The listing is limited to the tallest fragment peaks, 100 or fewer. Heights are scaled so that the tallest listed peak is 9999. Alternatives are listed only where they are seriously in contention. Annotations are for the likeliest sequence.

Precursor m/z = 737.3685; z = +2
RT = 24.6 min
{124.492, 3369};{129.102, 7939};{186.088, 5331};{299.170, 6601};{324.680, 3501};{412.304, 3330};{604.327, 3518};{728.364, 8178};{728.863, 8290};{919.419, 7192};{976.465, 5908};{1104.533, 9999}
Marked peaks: 604.33 = y5, 976.47 = y8, 1104.53 = y10, 186.09 = b2, 299.17 = b3, 129.10 = y1-18, 728.36 = p-18(2+), 728.86 = p-17(2+)
First choice: QGLAGAGEWSELQK
ID confidence: 0.90
Molecular formula: C64H100N18O22 | Theoretical neutral mass: 1472.7260 Da | Error: -2.4 ppm | Intensity explained: 76% | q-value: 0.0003 | Species: Eubacterium maltosivorans | Residues whose order the peaks leave open: Q1-G2, G5-A6, G7-W9, S10-K14

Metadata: The sample was sourced from Eubacterium maltosivorans. Sample conditions: material: cells; medium: basal medium with 2.5 g/L peptone and 2.5 g/L yeast extract; treatment: carnitine; dose: 20 mM; time: late exponential phase. Proteins were digested with trypsin. Mass spectrometer: Orbitrap Exploris 480. Fragmentation method: HCD.